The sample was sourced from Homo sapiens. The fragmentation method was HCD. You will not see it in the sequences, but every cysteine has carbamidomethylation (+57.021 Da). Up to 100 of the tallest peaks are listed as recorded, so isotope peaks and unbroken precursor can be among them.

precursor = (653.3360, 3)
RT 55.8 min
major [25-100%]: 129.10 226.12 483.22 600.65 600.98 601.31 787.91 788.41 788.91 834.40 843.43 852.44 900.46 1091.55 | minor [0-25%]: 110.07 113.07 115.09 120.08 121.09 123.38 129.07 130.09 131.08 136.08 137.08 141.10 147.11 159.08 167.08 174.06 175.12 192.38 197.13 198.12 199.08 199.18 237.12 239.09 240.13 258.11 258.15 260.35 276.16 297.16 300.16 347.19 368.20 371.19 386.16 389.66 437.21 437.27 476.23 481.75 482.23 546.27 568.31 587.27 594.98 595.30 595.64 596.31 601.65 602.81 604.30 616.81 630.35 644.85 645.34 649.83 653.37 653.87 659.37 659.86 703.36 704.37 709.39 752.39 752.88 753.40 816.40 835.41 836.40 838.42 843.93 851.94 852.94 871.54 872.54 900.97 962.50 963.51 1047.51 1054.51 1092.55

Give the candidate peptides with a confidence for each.
ASPQAADLLEKMLELDVD
Confidence: 90%
Not ruled out: nothing close

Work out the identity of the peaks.
600.98: y(16)^3 13C; 600.65: y(16)^3; 788.41: y(14)^2 13C; 787.91: y(14)^2; 601.31: y(16)^3 13C2; 834.40: y(7); 843.43: y(15)-NH3^2; 1091.55: y(9); 852.44: y(15)^2 13C; 788.91: y(14)^2 13C2; 483.22: internal PQAAD; 900.46: y(16)^2; 297.16: internal PQA; 900.97: y(16)^2 13C; 962.50: y(8); 851.94: y(15)^2; 703.36: y(6); 835.41: y(7) 13C; 963.51: y(8) 13C; 596.31: internal PQAADL; 131.08: a(2); 159.08: b(2); 843.93: y(15)-NH3^2 13C; 601.65: y(16)^3 13C3; 258.11: internal AAD; 752.39: y(13)^2; 368.20: internal PQAA; 659.37: y(11)^2; 852.94: y(15)^2 13C2; 1092.55: y(9) 13C; 836.40: y(7) 13C2; 437.21: b(5)-H2O; 546.27: y(9)^2; 816.40: y(7)-H2O; 704.37: y(6) 13C; 481.75: y(8)^2; 300.16: internal ADL; 602.81: y(10)^2